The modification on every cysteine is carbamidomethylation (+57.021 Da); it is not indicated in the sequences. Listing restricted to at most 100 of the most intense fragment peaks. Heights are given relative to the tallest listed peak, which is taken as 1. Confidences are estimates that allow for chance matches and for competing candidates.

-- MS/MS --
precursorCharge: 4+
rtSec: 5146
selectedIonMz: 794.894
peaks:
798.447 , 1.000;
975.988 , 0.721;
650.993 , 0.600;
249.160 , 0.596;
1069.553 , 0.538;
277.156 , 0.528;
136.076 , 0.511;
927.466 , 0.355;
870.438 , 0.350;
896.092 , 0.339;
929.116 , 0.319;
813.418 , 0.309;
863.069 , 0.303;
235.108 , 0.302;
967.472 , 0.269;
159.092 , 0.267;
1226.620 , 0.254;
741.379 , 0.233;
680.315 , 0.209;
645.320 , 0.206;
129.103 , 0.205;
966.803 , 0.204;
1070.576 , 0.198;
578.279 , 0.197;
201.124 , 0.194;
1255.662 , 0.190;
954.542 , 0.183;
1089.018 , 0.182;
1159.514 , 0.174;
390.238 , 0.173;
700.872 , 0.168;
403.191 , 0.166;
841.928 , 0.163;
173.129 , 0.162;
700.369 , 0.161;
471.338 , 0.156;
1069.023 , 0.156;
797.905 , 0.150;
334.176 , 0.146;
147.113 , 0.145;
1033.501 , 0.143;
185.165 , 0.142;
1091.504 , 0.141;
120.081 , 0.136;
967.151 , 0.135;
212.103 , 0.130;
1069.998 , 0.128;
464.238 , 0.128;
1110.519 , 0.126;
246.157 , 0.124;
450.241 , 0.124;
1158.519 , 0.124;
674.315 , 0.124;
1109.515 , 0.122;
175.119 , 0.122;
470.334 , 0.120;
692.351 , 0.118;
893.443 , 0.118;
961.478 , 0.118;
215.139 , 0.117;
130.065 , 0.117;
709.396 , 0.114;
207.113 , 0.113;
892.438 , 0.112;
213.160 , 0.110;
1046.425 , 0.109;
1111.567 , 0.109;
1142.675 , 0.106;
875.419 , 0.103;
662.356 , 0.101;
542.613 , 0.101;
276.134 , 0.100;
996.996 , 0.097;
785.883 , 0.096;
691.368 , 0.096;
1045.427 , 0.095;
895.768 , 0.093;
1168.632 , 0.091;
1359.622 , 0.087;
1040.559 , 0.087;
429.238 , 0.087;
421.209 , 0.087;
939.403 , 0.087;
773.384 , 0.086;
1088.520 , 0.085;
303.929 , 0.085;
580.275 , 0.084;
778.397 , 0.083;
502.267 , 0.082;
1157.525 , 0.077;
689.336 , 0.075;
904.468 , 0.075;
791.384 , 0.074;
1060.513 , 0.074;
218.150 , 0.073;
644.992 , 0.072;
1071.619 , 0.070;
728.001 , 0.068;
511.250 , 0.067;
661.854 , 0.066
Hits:
  KIDAAQNWLADPNGGPEGEEQIRGALAEAR: strong, 90%
Chemical formula: C135H214N42O47
Explained intensity: 28%
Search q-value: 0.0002
Protein match: Vinculin (Vcl, Q64727)
Protein positions: 387-416
Protein's organism: Mus musculus
Precursor neutral mass: 3175.547 Da
Labelled peaks: 175.119 (y1), 246.157 (y2), 700.369 (y13 2+), 813.418 (y15 2+), 542.613 (y15 3+), 841.928 (y16 2+), 870.438 (y17 2+), 975.988 (y19 2+), 650.993 (y19 3+), 1033.501 (y20 2+), 689.336 (y20 3+), 1069.023 (y21 2+), 893.443 (y25 3+), 927.466 (b8), 464.238 (b8 2+), 1040.559 (b9), 1226.620 (b11), 691.368 (y13-H2O 2+), 967.472 (y19-NH3 2+), 1060.513 (y21-NH3 2+), 212.103 (int GGP), 159.092 (imm(W)), 700.872 (y13 2+ M+1)
Probably co-isolated: AYVSVDGVPQGILDR (2+), giving 235.108 (b2), 334.176 (b3), 421.209 (b4), 798.447 (y7), 954.542 (y9), 1168.632 (y11), 1255.662 (y12)

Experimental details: Sample origin: Mus musculus. Sample details: genotype: wild type; health: healthy. Enzymatic digestion was performed using trypsin. Which instrument and fragmentation? Q Exactive HF-X and HCD.